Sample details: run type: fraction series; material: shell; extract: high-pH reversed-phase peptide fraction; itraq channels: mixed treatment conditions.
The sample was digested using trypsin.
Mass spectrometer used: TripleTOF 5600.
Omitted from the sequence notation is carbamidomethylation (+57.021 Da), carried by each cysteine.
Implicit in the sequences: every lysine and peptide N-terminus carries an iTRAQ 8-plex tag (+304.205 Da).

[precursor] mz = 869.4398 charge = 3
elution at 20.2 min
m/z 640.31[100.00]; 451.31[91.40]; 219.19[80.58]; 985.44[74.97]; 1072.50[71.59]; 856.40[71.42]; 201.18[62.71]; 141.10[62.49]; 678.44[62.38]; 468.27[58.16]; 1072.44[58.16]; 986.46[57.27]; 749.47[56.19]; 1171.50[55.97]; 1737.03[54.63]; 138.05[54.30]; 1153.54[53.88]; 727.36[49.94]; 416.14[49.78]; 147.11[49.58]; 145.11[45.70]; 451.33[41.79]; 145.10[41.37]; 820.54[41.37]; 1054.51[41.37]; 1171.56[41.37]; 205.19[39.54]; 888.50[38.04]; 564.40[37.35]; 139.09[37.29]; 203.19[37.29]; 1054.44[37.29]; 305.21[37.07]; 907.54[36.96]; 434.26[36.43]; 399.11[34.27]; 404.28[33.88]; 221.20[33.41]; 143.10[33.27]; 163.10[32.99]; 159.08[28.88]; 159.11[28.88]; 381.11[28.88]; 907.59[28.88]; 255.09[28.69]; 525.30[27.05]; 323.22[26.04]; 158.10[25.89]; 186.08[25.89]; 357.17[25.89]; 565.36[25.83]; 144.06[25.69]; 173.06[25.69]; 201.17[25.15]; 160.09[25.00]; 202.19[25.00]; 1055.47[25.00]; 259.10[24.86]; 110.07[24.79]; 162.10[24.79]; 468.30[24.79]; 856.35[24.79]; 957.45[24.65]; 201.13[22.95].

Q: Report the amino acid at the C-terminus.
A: K, that is, lysine.

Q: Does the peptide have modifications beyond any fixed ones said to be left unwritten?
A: No, none to report.

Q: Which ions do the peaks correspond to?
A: 564.40 y2 +LK, 678.44 y3 +N, 907.54 y6 +SAA, 468.27 b1 +Y, 525.30 b2 +G, 640.31 b3 +D, 727.36 b4 +S, 856.40 b5 +E, 985.44 b6 +E, 1171.56 b8 +SV, 1153.54 b8-H2O, 957.45 a6, 357.17 internal-QDL, 416.14 internal-GDQD, 305.21 tag ion

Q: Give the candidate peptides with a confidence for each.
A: YGDSEESVGDQDLSAANLK
Certainty: high

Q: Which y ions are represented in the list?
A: y2, y3 and y6.

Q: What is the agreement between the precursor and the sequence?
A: The m/z should be 869.4396 in theory, so the error is +0.3 ppm.

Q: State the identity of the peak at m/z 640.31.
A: m/z 640.31 corresponds to b3, i.e. the first 3 residues (YGD), charge 1+.